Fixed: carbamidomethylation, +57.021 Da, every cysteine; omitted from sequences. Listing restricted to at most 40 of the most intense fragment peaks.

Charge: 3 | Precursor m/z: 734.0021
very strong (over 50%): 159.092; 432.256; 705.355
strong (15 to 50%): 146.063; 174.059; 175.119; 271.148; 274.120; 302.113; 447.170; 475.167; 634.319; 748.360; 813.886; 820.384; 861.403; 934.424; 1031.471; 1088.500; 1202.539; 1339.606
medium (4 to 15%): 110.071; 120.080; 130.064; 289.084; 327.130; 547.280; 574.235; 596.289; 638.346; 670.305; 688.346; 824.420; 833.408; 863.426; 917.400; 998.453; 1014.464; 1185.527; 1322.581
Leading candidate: MDWVMK(+70.04)HNGPNDASDGTVR
Probability correct: 90%
Modifications: butyrylation on K6
Explained intensity: 73%
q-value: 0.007
Source protein: Heterogeneous nuclear ribonucleoprotein H3 (Hnrnph3, D3Z3N4)
Protein's organism: Mus musculus
Fragment matches:
- immonium H, 110.071
- immonium W, 159.092
- y1, 175.119
- internal-DW-28, 274.120
- internal-DW, 302.113
- internal-PND, 327.130
- y4, 432.256
- y5, 547.280
- y6, 634.319
- y13^2, 670.305
- y7, 705.355
- y8, 820.384
- a6, 833.408
- b6, 861.403
- y9-17, 917.400
- y9, 934.424
- b7, 998.453
- y10-17, 1014.464
- y10, 1031.471
- y11, 1088.500
- y12-17, 1185.527
- y12, 1202.539
- y13-17, 1322.581
- y13, 1339.606

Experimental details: Sample source (organism): Mus musculus. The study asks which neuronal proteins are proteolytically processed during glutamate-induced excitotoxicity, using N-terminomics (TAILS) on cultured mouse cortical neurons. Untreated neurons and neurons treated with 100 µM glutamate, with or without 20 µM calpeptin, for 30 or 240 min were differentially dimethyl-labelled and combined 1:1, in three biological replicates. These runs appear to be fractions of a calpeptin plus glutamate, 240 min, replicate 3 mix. Experimental condition: strain: C57BL/6; material: primary cortical neurons (embryonic, 7 days in vitro); medium: neurobasal medium with B27; extract: N-terminal peptide enrichment (TAILS); fraction: fraction 2. The digesting enzyme was trypsin. Acquisition details: instrument LTQ Orbitrap, fragmentation HCD.